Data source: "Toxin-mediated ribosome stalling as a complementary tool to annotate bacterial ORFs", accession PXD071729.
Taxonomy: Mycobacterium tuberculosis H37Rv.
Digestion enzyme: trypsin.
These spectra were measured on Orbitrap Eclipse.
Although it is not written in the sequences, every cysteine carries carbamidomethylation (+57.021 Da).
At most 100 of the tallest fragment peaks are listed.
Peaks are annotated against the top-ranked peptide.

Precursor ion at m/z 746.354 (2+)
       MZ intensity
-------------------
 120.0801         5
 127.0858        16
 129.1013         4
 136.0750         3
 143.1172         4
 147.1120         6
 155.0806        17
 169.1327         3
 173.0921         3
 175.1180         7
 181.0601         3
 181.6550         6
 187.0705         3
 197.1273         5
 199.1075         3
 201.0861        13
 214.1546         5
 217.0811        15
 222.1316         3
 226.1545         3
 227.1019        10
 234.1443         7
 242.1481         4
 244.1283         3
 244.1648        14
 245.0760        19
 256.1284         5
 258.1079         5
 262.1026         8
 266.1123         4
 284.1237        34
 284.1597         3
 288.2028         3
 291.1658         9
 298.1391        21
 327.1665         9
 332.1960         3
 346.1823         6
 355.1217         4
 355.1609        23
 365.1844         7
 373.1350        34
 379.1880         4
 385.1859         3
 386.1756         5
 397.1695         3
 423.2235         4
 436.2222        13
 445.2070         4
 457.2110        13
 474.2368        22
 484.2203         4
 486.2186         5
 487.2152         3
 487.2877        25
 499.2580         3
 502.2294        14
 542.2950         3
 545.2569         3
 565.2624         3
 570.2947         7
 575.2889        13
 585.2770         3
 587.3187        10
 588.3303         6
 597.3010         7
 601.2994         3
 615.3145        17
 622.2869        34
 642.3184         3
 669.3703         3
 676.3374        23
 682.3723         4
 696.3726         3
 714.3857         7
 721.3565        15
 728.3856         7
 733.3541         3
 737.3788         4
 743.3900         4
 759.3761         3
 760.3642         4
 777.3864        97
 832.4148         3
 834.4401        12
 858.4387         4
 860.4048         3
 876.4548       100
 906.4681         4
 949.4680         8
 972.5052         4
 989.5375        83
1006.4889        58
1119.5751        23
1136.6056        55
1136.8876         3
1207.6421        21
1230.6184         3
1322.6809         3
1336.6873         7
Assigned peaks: 129.1013: y1-H2O | 147.1120: y1 | 217.0811: a2 | 234.1443: y2 | 245.0760: b2 | 258.1079: internal GEA | 355.1217: b3-H2O | 365.1844: y3 | 373.1350: b3 | 436.2222: y4 | 486.2186: b4 | 565.2624: y5 | 615.3145: y12-H2O++ | 622.2869: y6 | 721.3565: y7 | 834.4401: y8 | 949.4680: y9 | 1006.4889: y10 | 1119.5751: y11 | 1230.6184: y12-NH3
Ranking:
1. DEQIGDLVGEAMSK (firm, 99%)
Explained intensity: 25% | Species: Mycobacterium tuberculosis | Order not shown by the fragments: D1-E2